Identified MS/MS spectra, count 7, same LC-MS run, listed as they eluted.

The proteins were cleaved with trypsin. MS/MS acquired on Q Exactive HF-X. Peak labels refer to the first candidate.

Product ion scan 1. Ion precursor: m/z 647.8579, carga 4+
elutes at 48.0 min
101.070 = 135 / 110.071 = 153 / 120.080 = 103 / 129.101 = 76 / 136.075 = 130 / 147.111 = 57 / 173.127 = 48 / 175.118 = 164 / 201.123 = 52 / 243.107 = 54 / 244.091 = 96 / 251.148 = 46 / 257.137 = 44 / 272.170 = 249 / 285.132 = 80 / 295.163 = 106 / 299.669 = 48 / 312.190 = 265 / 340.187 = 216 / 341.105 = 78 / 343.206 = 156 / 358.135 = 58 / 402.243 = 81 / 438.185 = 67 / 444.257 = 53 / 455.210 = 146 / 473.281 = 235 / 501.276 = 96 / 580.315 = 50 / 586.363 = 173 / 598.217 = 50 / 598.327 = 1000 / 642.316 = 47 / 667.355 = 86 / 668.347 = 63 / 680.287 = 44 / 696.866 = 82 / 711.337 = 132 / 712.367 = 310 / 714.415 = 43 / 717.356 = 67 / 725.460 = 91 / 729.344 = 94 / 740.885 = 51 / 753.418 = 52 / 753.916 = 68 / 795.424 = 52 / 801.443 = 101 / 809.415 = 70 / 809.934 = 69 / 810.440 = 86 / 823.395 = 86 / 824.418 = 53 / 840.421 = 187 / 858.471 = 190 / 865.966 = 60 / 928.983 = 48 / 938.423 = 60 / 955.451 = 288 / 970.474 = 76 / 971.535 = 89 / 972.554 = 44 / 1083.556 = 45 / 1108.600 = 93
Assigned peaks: 175.12 (y1 +R); 402.24 (y3 +NI); 473.28 (y4 +A); 586.36 (y5 +L); 714.42 (y6 +Q); 801.44 (y7 +S); 858.47 (y8 +G); 971.54 (y9 +L); 1108.60 (y10 +H); 696.87 (y12 2+ +HF); 753.42 (y13 2+ +L); 642.32 (b6); 729.34 (b7 +S); 970.47 (b9 +LQ); 1083.56 (b10 +L); 667.36 (b12 2+ +LH); 740.89 (b13 2+ +F); 809.42 (b14 2+ +H); 865.97 (b15 2+ +L); 668.35 (b18 3+ +GSQ); 711.34 (b7-H2O); 824.42 (b8-H2O); 928.98 (b17-H2O 2+); 101.07 (Imm-Q); 110.07 (Imm-H); 120.08 (Imm-F); 753.92 (y13 2+ isotope)
Rank 1: EAGRLDSLQLLHFHLGSQLANIR
How sure: very high, 99%

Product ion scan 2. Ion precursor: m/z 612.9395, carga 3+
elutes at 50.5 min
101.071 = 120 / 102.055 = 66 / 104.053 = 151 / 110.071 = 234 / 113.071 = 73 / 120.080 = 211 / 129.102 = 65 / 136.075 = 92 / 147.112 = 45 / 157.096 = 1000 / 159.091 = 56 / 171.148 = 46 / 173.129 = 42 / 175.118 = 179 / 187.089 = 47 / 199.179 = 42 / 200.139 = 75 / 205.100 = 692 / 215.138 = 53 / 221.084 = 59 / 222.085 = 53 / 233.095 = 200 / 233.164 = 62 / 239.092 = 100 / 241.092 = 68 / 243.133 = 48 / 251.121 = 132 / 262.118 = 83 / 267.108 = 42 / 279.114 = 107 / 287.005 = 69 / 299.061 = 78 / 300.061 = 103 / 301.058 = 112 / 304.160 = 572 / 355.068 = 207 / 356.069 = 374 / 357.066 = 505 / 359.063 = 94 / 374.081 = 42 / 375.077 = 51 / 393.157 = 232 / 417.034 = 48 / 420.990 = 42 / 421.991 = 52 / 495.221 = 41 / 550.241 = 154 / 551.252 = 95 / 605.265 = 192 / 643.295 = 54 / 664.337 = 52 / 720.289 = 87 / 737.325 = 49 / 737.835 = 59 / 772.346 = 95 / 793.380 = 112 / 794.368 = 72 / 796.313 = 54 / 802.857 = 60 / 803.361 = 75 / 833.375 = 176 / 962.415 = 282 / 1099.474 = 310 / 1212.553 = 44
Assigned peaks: 175.12 (y1 +R); 304.16 (y2 +E); 605.27 (y4 +WD); 720.29 (y5 +D); 833.38 (y6 +L); 962.42 (y7 +E); 1099.47 (y8 +H); 550.24 (y8 2+); 1212.55 (y9 +I); 802.86 (y12 2+ +MFN); 233.10 (b2 +TM); 205.10 (a2); 215.14 (internal EL-CO); 243.13 (internal EL); 251.12 (internal MF-CO); 262.12 (internal FN); 267.11 (internal HE); 279.11 (internal MF); 393.16 (internal MFN); 495.22 (internal HELD); 102.06 (Imm-E); 104.05 (Imm-M); 110.07 (Imm-H); 120.08 (Imm-F); 159.09 (Imm-W); 803.36 (y12 2+ isotope)
Rank 1: TMMFNIHELDWDER
How sure: very high, 99%

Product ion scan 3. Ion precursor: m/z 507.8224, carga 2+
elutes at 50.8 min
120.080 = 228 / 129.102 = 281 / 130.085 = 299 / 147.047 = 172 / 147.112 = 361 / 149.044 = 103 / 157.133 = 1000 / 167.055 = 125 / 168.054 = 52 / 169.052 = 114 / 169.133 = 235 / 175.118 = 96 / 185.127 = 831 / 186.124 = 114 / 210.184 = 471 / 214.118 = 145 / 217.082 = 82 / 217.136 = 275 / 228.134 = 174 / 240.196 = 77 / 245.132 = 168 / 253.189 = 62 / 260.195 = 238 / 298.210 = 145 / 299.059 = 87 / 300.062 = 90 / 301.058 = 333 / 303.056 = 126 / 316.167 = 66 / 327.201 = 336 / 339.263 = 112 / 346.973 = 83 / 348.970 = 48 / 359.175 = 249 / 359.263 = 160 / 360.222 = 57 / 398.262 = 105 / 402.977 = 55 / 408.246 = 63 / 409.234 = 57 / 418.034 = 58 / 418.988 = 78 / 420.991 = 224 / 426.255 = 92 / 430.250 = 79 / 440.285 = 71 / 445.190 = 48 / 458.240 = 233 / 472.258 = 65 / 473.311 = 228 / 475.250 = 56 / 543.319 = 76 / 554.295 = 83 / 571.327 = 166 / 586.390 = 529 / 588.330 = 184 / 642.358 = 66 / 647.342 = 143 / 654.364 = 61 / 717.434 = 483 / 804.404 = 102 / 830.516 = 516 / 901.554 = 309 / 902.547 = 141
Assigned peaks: 147.11 (y1 +K); 260.20 (y2 +L); 359.26 (y3 +V); 473.31 (y4 +N); 586.39 (y5 +L); 717.43 (y6 +M); 830.52 (y7 +L); 901.55 (y8 +A); 185.13 (b2 +LA); 298.21 (b3 +L); 129.10 (y1-H2O); 130.09 (y1-NH3); 157.13 (a2); 186.12 (internal NV-CO); 214.12 (internal NV); 217.14 (internal LM-CO); 228.13 (internal LN); 245.13 (internal LM); 316.17 (internal ALM); 327.20 (internal LNV); 359.18 (internal MLN); 440.29 (internal LNVL); 458.24 (internal MLNV); 472.26 (internal LMLN)
Rank 1: LALMLNVLK
How sure: very high, 99%

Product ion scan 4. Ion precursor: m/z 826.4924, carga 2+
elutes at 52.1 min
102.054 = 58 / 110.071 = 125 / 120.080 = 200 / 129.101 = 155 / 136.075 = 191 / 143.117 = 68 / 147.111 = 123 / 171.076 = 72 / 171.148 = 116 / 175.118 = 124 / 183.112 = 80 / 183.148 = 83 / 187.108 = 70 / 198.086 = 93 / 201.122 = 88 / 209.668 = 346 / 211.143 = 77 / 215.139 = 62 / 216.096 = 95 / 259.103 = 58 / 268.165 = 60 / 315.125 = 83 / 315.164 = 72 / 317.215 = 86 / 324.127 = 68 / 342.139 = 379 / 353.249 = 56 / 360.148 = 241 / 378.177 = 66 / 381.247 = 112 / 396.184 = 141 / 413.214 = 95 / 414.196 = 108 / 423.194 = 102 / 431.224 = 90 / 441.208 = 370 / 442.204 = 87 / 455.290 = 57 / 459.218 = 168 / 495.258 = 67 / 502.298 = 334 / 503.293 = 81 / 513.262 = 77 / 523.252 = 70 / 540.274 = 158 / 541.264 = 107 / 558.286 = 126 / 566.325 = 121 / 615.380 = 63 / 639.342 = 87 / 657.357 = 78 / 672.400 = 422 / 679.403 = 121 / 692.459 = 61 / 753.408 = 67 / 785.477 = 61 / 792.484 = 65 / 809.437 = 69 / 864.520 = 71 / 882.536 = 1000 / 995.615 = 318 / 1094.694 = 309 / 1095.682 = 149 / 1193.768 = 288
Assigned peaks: 147.11 (y1 +K); 317.22 (y3 +LG); 502.30 (y5 +GQ); 615.38 (y6 +I); 672.40 (y7 +G); 785.48 (y8 +I); 882.54 (y9 +P); 995.62 (y10 +L); 1094.69 (y11 +V); 1193.77 (y12 +V); 259.10 (b3 +GSN); 360.15 (b4 +T); 459.22 (b5 +V); 558.29 (b6 +V); 657.36 (b7 +V); 129.10 (y1-H2O); 187.11 (y2-NH3); 342.14 (b4-H2O); 441.21 (b5-H2O); 540.27 (b6-H2O); 541.26 (b6-NH3); 639.34 (b7-H2O); 753.41 (b8-NH3); 431.22 (a5); 183.11 (internal TV-H2O); 183.15 (internal LP-CO); 198.09 (internal NT-H2O); 201.12 (internal TV); 211.14 (internal LP); 216.10 (internal NT); 268.17 (internal PIG); 315.16 (internal NTV); 381.25 (internal LPIG); 566.33 (internal PIGIGQ)
Rank 1: GSNTVVVLPIGIGQLGK
How sure: very high, 99%

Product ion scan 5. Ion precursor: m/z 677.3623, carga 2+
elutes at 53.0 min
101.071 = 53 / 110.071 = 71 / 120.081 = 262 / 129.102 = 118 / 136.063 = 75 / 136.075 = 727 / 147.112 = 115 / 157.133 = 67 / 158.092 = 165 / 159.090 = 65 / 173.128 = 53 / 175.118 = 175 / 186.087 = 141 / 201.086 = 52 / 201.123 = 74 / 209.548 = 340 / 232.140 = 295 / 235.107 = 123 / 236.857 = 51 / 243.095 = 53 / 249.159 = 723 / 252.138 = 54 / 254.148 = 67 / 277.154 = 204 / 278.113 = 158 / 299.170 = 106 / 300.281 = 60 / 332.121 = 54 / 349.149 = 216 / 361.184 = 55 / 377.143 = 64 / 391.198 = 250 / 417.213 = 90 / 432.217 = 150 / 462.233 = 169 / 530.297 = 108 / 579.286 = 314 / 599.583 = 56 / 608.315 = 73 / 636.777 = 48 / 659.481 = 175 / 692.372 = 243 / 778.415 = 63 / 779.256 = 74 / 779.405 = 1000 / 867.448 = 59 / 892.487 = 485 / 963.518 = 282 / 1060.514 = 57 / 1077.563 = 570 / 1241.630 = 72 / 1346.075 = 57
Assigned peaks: 175.12 (y1 +R); 232.14 (y2 +G); 361.18 (y3 +E); 432.22 (y4 +A); 579.29 (y5 +F); 692.37 (y6 +L); 779.41 (y7 +S); 892.49 (y8 +L); 963.52 (y9 +A); 1077.56 (y10 +N); 277.15 (b2 +LY); 391.20 (b3 +N); 462.23 (b4 +A); 158.09 (y1-NH3); 249.16 (a2); 173.13 (internal LS-CO); 186.09 (internal NA); 201.09 (internal AE); 201.12 (internal LS); 278.11 (internal YN); 299.17 (internal NAL); 349.15 (internal YNA); 120.08 (Imm-F); 136.08 (Imm-Y)
Rank 1: LYNALSLFAEGR
How sure: very high, 99%

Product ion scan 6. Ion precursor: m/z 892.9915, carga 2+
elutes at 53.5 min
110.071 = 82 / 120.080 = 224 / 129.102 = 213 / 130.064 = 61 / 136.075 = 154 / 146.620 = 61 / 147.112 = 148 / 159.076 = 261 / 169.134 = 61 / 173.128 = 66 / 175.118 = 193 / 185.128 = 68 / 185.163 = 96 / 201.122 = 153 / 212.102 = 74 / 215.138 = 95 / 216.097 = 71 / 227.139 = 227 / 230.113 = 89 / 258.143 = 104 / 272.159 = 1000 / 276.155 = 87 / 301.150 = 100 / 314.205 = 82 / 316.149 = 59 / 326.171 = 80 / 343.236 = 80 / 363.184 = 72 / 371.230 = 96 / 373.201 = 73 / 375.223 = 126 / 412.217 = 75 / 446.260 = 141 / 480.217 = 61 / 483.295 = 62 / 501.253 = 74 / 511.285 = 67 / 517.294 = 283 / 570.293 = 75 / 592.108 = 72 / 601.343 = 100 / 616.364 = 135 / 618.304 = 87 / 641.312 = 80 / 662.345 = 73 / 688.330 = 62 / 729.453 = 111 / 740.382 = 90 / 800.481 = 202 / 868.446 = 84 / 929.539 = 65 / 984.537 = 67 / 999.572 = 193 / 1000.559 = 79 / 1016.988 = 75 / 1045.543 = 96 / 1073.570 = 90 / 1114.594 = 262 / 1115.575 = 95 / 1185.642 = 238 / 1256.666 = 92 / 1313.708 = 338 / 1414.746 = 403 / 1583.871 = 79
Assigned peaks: 147.11 (y1 +K); 276.16 (y2 +E); 375.22 (y3 +V); 446.26 (y4 +A); 517.29 (y5 +A); 616.36 (y6 +V); 729.45 (y7 +L); 800.48 (y8 +A); 999.57 (y10 +AQ); 1114.59 (y11 +D); 1185.64 (y12 +A); 1256.67 (y13 +A); 1313.71 (y14 +G); 1414.75 (y15 +T); 159.08 (b2 +SA); 272.16 (b3 +L); 371.23 (b4 +V); 129.10 (y1-H2O); 258.14 (y2-H2O); 511.29 (b6-H2O); 173.13 (internal VT-CO); 185.13 (internal AL); 201.12 (internal VT); 212.10 (internal TGA-H2O); 230.11 (internal TGA); 301.15 (internal TGAA); 314.21 (internal LVT)
Rank 1: SALVTGAADAQALVAAVEK
How sure: very high, 99%

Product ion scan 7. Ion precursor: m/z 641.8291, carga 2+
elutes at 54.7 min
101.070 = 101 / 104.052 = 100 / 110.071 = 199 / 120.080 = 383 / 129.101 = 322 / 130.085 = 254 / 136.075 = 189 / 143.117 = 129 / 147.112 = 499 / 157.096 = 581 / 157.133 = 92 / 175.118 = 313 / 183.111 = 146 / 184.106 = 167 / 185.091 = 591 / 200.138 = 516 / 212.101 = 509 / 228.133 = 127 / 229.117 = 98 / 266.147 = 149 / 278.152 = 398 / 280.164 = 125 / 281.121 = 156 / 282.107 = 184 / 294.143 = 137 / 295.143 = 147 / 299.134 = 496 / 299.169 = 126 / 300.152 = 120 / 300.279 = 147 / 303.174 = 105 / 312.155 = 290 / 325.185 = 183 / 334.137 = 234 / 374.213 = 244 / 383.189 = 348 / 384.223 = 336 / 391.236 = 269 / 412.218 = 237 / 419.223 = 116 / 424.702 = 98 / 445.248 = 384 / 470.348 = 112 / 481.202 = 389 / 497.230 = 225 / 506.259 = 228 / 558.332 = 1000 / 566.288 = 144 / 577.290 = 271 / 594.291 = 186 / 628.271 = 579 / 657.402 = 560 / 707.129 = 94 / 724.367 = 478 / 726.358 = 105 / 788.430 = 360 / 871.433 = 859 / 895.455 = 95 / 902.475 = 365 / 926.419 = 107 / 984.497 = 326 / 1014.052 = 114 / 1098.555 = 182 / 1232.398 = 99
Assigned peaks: 147.11 (y1 +K); 278.15 (y2 +M); 391.24 (y3 +I); 506.26 (y4 +D); 577.29 (y5 +A); 724.37 (y6 +F); 871.43 (y7 +F); 1098.56 (y9 +NI); 185.09 (b2 +SP); 299.13 (b3 +N); 412.22 (b4 +I); 129.10 (y1-H2O); 130.09 (y1-NH3); 374.21 (y3-NH3); 281.12 (b3-H2O); 282.11 (b3-NH3); 157.10 (a2); 384.22 (a4); 300.15 (internal ADI); 325.19 (internal PNI); 334.14 (internal FAD); 481.20 (internal FFAD); 104.05 (Imm-M); 120.08 (Imm-F)
Rank 1: SPNIFFADIMK
How sure: very high, 99%